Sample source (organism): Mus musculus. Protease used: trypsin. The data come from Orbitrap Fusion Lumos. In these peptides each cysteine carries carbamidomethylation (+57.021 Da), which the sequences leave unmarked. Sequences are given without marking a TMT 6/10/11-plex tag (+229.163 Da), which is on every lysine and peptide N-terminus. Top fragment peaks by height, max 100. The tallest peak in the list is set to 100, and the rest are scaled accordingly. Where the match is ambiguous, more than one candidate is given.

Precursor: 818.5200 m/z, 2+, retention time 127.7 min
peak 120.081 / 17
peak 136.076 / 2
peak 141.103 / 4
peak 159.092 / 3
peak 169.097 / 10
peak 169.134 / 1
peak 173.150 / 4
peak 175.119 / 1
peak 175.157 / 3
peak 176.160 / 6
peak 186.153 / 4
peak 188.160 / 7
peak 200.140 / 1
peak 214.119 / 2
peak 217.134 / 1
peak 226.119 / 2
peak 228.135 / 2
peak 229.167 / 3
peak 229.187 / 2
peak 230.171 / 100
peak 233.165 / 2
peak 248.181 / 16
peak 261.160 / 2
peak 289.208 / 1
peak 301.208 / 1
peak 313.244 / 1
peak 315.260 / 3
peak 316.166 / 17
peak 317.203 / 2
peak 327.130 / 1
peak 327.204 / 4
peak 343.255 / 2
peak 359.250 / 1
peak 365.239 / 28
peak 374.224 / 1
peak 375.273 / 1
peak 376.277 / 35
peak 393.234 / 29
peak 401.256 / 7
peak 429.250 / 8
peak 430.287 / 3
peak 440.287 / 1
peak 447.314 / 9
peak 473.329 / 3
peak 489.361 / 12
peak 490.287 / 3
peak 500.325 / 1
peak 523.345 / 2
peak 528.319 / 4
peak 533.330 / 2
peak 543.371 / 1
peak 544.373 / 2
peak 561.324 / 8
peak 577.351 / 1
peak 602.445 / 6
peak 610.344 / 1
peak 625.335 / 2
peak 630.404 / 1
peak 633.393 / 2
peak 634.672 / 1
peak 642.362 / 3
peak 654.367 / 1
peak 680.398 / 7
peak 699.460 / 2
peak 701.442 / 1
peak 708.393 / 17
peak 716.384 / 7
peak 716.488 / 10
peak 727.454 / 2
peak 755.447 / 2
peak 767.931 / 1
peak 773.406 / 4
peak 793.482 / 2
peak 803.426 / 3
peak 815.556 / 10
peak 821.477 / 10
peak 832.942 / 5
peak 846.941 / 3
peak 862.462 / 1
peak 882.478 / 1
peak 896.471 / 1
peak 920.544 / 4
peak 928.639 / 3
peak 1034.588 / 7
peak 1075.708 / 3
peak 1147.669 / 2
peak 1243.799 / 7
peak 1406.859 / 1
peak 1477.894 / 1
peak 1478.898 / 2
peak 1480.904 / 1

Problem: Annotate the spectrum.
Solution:
y1: 376.277
y2: 489.361
y3: 602.445
y4: 716.488
y5: 815.556
y6: 928.639
y7: 1075.708
y9: 1243.799
b1: 393.234
b2: 490.287
b3: 561.324
b4: 708.393
b5: 821.477
b6: 920.544
b7: 1034.588
b8: 1147.669
y1-17: 359.250
y4-17: 699.460
a1: 365.239
a3: 533.330
a4: 680.398
a5: 793.482
internal PA-28: 141.103
internal PA: 169.097
internal NL-28: 200.140
internal VN: 214.119
internal NL: 228.135
internal FI-28: 233.165
internal FI: 261.160
internal PAF: 316.166
internal IVN: 327.204
internal PAFI: 429.250
internal IVNL: 440.287
internal PAFIV: 528.319
internal PAFIVN: 642.362
F immonium: 120.081
Y immonium: 136.076
intact tag: 230.171

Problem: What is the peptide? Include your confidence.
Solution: YPAFIVNLIK (confidence 0.99)

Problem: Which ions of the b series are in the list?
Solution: b1, b2, b3, b4, b5, b6, b7 and b8.

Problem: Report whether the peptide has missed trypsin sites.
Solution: None.